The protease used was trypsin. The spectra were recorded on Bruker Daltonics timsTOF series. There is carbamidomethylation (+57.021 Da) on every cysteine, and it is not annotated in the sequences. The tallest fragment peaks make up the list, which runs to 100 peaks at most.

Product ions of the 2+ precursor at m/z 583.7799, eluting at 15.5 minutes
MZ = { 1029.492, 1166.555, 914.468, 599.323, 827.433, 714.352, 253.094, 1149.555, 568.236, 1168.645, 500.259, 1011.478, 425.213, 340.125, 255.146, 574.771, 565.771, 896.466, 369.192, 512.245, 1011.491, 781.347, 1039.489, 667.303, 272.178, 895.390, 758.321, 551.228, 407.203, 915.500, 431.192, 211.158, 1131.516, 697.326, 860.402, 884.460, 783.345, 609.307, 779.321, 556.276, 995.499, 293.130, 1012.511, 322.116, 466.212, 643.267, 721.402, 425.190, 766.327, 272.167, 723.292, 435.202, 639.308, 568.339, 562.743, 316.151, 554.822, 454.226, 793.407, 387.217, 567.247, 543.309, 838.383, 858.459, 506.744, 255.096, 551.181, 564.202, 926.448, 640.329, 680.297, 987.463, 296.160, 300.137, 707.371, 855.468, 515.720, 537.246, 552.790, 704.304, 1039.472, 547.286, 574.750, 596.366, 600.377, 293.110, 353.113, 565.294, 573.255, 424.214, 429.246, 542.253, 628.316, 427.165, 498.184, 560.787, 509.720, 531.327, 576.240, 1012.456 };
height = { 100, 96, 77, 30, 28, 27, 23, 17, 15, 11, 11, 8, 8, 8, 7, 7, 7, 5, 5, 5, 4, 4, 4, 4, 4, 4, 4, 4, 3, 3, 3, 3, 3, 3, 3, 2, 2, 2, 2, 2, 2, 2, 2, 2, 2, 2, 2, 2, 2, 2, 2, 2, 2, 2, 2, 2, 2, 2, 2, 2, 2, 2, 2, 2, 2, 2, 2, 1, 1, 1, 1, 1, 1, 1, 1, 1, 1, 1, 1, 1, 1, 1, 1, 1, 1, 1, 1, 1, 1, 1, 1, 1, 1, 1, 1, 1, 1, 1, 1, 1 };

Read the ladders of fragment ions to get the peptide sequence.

Precursor at m/z 583.7799 and 2+, hence neutral mass 1165.545 Da.

We read the y series from the C-terminus, starting from water plus a proton (19.018):
y? 500.259: +481.241 = a stretch that the mass alone does not identify
y? 599.323: +99.064 = V
y? 714.352: +115.029 = D
y? 827.433: +113.081 = L/I
y? 914.468: +87.035 = S
y? 1029.492: +115.024 = D
Remaining mass between the last y ion and MH+: 137.06 = H

The b series is read from the N-terminus and starts from a proton (1.007):
b2 253.094: +252.087 = perhaps D + H (order unknown)
b3 340.125: +87.031 = S
b5 568.236: +228.111 = perhaps D + L/I, or E + V, or M + P (order unknown)
b6 667.303: +99.067 = V
b7 781.347: +114.044 = N
b8 895.390: +114.043 = N
From the final b ion to the full peptide (MH+, water subtracted): 253.15 = perhaps P + R (order unknown)

Partial sequence: HDSLDVNN[253.15 Da]. Mass does not tell L from I, so L stands for either.

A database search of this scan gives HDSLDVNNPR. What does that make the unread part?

253.15 Da is PR, whose residues add up to 253.154.
Whole peptide: calculated 1165.548 Da, measured 1165.545.

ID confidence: 0.99
Fragment assignments: 253.094 -> b2 | 255.146 -> y2-NH3 | 316.151 -> internal DSL | 322.116 -> b3-H2O | 340.125 -> b3 | 369.192 -> y3-NH3 | 425.213 -> internal VNNP | 435.202 -> b4-H2O | 500.259 -> y4 | 568.236 -> b5 | 574.771 -> precursor-H2O^2+ | 599.323 -> y5 | 639.308 -> a6 | 667.303 -> b6 | 697.326 -> y6-NH3 | 714.352 -> y6 | 781.347 -> b7 | 827.433 -> y7 | 895.390 -> b8 | 896.466 -> y8-H2O | 914.468 -> y8 | 1011.491 -> y9-H2O | 1029.492 -> y9 | 1166.555 -> precursor